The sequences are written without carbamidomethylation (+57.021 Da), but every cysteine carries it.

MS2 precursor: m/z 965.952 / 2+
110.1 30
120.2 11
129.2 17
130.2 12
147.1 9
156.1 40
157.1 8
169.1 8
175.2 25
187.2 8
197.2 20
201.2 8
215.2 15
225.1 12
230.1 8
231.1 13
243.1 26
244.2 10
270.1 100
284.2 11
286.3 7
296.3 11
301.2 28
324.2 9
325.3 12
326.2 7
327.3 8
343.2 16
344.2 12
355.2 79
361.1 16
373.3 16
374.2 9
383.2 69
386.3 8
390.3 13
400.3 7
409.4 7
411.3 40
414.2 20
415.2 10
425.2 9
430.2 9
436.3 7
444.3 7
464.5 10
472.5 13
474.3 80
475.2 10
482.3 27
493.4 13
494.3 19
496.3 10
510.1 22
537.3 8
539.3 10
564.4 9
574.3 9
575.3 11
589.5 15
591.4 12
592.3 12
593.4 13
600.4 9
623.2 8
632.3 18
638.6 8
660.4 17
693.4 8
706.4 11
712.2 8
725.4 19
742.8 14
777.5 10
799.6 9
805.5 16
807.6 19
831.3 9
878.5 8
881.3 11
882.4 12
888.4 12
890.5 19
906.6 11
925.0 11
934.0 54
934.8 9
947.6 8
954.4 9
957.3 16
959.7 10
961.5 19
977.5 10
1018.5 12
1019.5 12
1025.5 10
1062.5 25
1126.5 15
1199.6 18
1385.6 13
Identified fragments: 175.2 (y1), 361.1 (y3), 474.3 (y4), 660.4 (y6), 807.6 (y7), 954.4 (y8), 1025.5 (y9), 1126.5 (y10), 632.3 (y11 2+), 725.4 (y13 2+), 270.1 (b3), 383.2 (b4), 482.3 (b5), 539.3 (b6), 805.5 (b8), 906.6 (b9), 977.5 (b10), 286.3 (y2-H2O), 343.2 (y3-H2O), 888.4 (b9-H2O), 355.2 (a4), 777.5 (a8), 878.5 (a9), 957.3 (precursor-H2O 2+), 110.1 (H immonium), 120.2 (F immonium), 475.2 (y4 isotope)
Putative peptide: [Delta:H(2)C(2)]-AGDIVGEHTAM[Oxidation]FADIGER
Probability: 80%
Observed mass: 1929.889 Da

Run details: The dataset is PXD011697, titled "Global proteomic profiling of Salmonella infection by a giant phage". Recorded for this sample: organism: Salmonella enterica serovar Typhimurium; material: cells; medium: M9CA medium with glucose. The peptides result from digestion with trypsin. Instrument for these spectra: Orbitrap Fusion Lumos. The fragment scans are low resolution (about ±0.5 m/z).